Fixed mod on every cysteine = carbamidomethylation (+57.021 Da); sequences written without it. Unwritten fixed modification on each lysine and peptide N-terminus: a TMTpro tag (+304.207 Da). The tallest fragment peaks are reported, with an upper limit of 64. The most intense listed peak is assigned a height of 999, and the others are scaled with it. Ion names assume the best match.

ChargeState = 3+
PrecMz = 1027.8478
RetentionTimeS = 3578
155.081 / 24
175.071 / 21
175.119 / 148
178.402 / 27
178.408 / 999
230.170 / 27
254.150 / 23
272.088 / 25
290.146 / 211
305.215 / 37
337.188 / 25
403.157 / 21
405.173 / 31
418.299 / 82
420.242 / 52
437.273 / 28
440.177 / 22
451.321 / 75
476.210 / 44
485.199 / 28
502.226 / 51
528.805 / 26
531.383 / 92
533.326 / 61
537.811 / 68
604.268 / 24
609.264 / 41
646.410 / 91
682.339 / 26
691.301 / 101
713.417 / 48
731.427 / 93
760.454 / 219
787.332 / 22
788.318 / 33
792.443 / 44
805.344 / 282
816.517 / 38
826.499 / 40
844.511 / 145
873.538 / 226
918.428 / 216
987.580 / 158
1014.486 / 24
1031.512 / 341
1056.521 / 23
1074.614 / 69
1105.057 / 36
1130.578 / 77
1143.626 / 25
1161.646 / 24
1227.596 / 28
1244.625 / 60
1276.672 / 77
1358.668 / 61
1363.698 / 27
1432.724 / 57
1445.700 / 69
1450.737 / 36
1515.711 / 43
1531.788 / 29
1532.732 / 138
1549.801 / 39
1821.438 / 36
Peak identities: {"175.119": "y1", "290.146": "y2", "405.173": "y3", "476.210": "y4", "604.268": "y5", "691.301": "y6", "805.344": "y7", "918.428": "y8", "1031.512": "y9", "1130.578": "y10", "1244.625": "y11", "1358.668": "y12", "1445.700": "y13", "1532.732": "y14", "418.299": "b1", "531.383": "b2", "646.410": "b3", "760.454": "b4", "873.538": "b5", "987.580": "b6", "1074.614": "b7", "1161.646": "b8", "1276.672": "b9", "1363.698": "b10", "1450.737": "b11", "1549.801": "b12", "787.332": "y7-H2O", "788.318": "y7-NH3", "1014.486": "y9-NH3", "1227.596": "y11-NH3", "1515.711": "y14-NH3", "1143.626": "b8-H2O", "1432.724": "b11-H2O", "1531.788": "b12-H2O", "175.071": "int(SS)", "403.157": "int(SSNN)", "305.215": "cleaved tag"}
Suggested sequence: LIDNLNSSDSSVSSNNVLLNSQADDR (99%)
PTMs: only the fixed ones
Monoisotopic mass: 3080.5183 Da
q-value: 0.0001
Species: Homo sapiens

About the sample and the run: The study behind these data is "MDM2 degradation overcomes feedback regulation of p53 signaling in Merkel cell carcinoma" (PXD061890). Organism(s): Homo sapiens. Enzyme: trypsin. Instrument: Orbitrap Fusion Lumos; fragmentation: HCD.